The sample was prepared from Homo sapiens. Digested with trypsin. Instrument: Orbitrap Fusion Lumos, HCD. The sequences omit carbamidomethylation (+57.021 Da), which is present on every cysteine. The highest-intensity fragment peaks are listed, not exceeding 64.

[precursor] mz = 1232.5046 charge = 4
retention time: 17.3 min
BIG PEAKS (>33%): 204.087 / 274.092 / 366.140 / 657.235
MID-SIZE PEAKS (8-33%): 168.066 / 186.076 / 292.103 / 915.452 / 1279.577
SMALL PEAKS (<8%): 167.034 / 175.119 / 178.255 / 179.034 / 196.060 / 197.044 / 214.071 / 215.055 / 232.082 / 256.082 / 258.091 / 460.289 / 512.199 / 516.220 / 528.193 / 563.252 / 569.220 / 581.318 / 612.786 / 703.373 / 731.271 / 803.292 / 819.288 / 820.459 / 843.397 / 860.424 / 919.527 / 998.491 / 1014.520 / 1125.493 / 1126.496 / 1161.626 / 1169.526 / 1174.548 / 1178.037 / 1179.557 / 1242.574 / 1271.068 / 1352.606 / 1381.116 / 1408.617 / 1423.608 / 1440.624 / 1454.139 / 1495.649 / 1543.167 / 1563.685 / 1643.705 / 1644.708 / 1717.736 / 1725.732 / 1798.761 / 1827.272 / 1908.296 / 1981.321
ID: GLTFQQNASSM[Oxidation]CVPDQDTAIR plus an N-glycan near 2571 Da; its composition is open, taking the precursor as the M+1 isotope peak
Estimated confidence: fairly high
Matched peaks:
- oxonium HexNAc-2H2O, 168.066
- y(1)+, 175.119
- oxonium HexNAc-H2O, 186.076
- oxonium HexNAc, 204.087
- oxonium NeuAc-H2O, 274.092
- oxonium NeuAc, 292.103
- oxonium HexHexNAc, 366.140
- y(4)+, 460.289
- oxonium HexHexNAcFuc, 512.199
- oxonium Hex2HexNAc, 528.193
- oxonium HexHexNAcNeuAc, 657.235
- y(6)+, 703.373
- b(8)-NH3+, 843.397
- b(8)+, 860.424
- y(8)+, 915.452
- y(9)+, 1014.520
- y(10)+, 1174.548
- Y0++, 1178.037
- Y1++, 1279.577
- Y1+Fuc++, 1352.606
- Y2++, 1381.116
- y(12)+, 1408.617
- b(13)-NH3+, 1423.608
- b(13)+, 1440.624
- Y2+Fuc++, 1454.139
- y(13)+, 1495.649
- Y4++, 1543.167